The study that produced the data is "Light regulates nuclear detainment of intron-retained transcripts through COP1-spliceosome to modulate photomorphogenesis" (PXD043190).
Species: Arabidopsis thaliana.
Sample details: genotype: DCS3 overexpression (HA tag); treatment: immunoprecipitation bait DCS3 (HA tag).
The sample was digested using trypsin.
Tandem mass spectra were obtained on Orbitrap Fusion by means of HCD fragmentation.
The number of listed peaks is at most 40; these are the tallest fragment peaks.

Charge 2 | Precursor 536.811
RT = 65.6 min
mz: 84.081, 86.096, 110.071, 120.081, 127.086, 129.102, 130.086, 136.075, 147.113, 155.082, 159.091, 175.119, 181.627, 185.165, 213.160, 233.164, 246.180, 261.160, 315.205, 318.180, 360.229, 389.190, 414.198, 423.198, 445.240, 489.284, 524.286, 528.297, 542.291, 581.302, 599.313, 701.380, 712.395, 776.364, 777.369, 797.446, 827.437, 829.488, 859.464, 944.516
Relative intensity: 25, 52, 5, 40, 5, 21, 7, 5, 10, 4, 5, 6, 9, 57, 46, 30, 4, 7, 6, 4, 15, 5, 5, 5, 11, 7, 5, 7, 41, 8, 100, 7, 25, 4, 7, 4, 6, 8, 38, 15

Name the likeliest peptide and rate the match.
  KDGGILGWVK (confidence 0.90)

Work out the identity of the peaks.
imm K-NH3 = 84.08, imm L/I = 86.10, y1-H2O = 129.10, y1-NH3 = 130.09, y1 = 147.11, imm W = 159.09, y2 = 246.18, y4 = 489.28, precursor-NH3^2 = 528.30, b8 = 827.44, y8 = 829.49, y9 = 944.52
Likely also present: LVFIGPPGSGK [z=2] - b2 = 213.16, b3 = 360.23, y5 = 445.24, y6 = 542.29, y7 = 599.31, y8 = 712.40, y9 = 859.46